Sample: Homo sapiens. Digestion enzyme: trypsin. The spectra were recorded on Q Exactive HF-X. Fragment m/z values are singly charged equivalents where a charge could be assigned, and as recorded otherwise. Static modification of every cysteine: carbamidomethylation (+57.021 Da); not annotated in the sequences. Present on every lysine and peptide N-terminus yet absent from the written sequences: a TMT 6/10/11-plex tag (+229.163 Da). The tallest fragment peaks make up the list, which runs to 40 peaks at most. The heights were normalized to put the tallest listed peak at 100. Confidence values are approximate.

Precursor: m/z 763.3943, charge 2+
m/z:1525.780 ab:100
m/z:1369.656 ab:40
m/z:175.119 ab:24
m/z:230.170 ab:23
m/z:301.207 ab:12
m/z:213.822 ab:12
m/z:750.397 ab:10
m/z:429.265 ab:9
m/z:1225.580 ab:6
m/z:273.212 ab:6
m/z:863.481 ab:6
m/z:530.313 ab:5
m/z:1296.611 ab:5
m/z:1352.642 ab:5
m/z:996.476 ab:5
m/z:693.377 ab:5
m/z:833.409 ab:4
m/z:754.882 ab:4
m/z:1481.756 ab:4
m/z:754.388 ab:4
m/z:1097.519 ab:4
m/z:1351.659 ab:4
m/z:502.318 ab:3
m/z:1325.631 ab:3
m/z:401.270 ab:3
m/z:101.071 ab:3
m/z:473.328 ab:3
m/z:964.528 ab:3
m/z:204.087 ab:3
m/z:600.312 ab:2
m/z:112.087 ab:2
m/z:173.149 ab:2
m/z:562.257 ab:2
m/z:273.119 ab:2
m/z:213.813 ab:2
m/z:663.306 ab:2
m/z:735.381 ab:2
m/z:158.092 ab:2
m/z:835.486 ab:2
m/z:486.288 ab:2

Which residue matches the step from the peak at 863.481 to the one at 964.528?
They sit 101.047 apart, and that matches threonine (T) (residue mass 101.048).

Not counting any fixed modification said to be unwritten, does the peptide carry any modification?
No.

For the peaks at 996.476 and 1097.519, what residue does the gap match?
Observed difference: 101.043. Matching residue: threonine (T). Residue mass: 101.048.

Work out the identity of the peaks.
y1 at 175.119, y5 at 562.257, y6 at 663.306, y8 at 833.409, y9 at 996.476, y10 at 1097.519, y11 at 1225.580, b1 at 301.207, b2 at 429.265, b3 at 530.313, b4 at 693.377, b5 at 750.397, b6 at 863.481, b7 at 964.528, b11 at 1351.659, y1-17 at 158.092, y2-17 at 273.119, a1 at 273.212, a2 at 401.270, a3 at 502.318, a6 at 835.486, prec-18^2+ at 754.388, prec-17^2+ at 754.882, prec at 1525.780, Q immonium at 101.071, R-17 immonium at 112.087, whole tag at 230.170

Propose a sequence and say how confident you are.
AQTYGLTGSQDR, 0.99